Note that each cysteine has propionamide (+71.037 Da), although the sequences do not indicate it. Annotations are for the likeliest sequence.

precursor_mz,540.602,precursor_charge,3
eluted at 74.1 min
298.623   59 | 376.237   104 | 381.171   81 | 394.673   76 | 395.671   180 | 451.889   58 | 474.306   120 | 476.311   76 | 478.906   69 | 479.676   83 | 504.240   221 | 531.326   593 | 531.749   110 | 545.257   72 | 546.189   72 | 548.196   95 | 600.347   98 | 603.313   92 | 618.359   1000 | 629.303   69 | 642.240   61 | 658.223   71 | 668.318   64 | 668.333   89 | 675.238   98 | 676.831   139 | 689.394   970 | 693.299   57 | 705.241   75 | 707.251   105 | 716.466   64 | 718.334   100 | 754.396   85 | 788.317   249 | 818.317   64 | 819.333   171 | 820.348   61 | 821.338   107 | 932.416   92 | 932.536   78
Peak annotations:
ion	m/z
y4	474.306
y5 +G	531.326
y6 +S	618.359
y7 +A	689.394
y13++	676.831
b7	705.241
b8 +L	818.317
y6-H2O	600.347
y13-NH3++	668.318
Plausible peptides:
  APVPASELLASGVLSR with an iron(III) ion in place of three protons (+52.911 Da); the site is not settled [0.40]
Neutral mass: 1618.784 Da

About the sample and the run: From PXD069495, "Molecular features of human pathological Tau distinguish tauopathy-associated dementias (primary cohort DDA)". The sample comes from Homo sapiens. The peptides result from digestion with trypsin. Note that the instrument was timsTOF Pro.